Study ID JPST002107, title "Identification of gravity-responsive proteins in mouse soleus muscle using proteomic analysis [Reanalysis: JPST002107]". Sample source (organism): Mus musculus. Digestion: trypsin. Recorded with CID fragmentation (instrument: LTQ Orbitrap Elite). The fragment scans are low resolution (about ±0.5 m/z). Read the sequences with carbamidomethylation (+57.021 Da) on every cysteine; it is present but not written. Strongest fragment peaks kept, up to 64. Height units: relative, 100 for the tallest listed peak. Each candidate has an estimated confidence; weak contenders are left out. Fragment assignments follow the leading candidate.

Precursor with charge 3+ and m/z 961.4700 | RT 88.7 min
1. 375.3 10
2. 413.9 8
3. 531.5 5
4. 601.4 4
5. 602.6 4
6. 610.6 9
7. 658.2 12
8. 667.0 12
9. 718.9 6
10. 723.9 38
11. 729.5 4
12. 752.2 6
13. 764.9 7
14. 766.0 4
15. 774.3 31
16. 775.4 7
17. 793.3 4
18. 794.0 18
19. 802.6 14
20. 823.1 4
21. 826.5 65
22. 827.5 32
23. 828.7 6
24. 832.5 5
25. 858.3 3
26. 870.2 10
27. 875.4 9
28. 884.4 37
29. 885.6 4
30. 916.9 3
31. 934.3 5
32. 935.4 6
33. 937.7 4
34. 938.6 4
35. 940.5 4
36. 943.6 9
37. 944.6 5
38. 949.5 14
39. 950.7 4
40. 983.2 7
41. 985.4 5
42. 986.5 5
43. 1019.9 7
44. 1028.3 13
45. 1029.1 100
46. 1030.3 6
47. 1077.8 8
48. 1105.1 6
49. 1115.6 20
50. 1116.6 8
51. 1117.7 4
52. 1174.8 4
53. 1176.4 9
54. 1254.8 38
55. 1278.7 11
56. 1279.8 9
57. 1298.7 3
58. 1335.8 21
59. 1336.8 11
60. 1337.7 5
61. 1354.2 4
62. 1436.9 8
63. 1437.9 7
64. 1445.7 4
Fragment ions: 375.3 -> y3; 413.9 -> y8^2+; 531.5 -> y5; 610.6 -> b11^2+; 667.0 -> b12^2+; 729.5 -> y7; 774.3 -> b14^2+; 802.6 -> b15^2+; 823.1 -> y15-H2O^2+; 826.5 -> y8; 827.5 -> y8 isotope; 884.4 -> b16^2+; 985.4 -> b9; 1028.3 -> b18^2+; 1115.6 -> y10; 1176.4 -> b21^2+; 1278.7 -> y11; 1279.8 -> y11 isotope; 1335.8 -> y12; 1336.8 -> y12 isotope; 1354.2 -> b25^2+; 1436.9 -> y13; 1437.9 -> y13 isotope; 1445.7 -> b13
Possible peptides:
* ARHGGEDYVFSLLTGYCEPPTGVSLR as its M+1 isotope 0.70
* something unlisted 0.30
Precursor neutral mass: 2881.388 Da (M+1 peak)